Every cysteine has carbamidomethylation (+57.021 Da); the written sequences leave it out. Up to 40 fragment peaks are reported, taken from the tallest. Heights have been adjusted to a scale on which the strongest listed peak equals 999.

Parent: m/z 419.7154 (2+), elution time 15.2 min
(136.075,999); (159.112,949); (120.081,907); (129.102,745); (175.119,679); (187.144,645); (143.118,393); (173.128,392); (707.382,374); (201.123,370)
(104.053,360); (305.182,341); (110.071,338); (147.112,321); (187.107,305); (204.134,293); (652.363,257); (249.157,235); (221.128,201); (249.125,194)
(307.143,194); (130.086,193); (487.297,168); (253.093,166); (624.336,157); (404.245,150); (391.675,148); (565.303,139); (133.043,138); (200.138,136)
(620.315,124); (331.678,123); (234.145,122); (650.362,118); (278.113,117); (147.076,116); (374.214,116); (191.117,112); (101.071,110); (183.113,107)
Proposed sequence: MGYLQAR
How sure: near certain
Modified residues: none; Molecular formula: C36H59N11O10S; Calculated monoisotopic mass: 837.4167 Da; Error: -0.5 ppm; Explained intensity: 24%; Measured neutral mass: 837.416 Da
Annotation:
(136.075,999) (imm. Y); (159.112,949) (n/a); (120.081,907) (n/a); (129.102,745) (n/a); (175.119,679) (y1); (187.144,645) (n/a); (143.118,393) (n/a); (173.128,392) (n/a); (707.382,374) (y6); (201.123,370) (n/a)
(104.053,360) (imm. M); (305.182,341) (n/a); (110.071,338) (n/a); (147.112,321) (n/a); (187.107,305) (n/a); (204.134,293) (n/a); (652.363,257) (n/a); (249.157,235) (n/a); (221.128,201) (n/a); (249.125,194) (n/a)
(307.143,194) (n/a); (130.086,193) (n/a); (487.297,168) (y4); (253.093,166) (n/a); (624.336,157) (n/a); (404.245,150) (n/a); (391.675,148) (n/a); (565.303,139) (n/a); (133.043,138) (n/a); (200.138,136) (n/a)
(620.315,124) (n/a); (331.678,123) (n/a); (234.145,122) (n/a); (650.362,118) (y5); (278.113,117) (n/a); (147.076,116) (n/a); (374.214,116) (y3); (191.117,112) (n/a); (101.071,110) (imm. Q); (183.113,107) (n/a)

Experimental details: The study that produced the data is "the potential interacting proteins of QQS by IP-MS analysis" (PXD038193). The origin of the sample is Arabidopsis thaliana. The sample: material: anthers; time: flower stage 12-15; genotype: wild type; extract: anti-FLAG immunoprecipitation. Protease for the digest: trypsin. The spectra come from LTQ, and fragmentation was by HCD.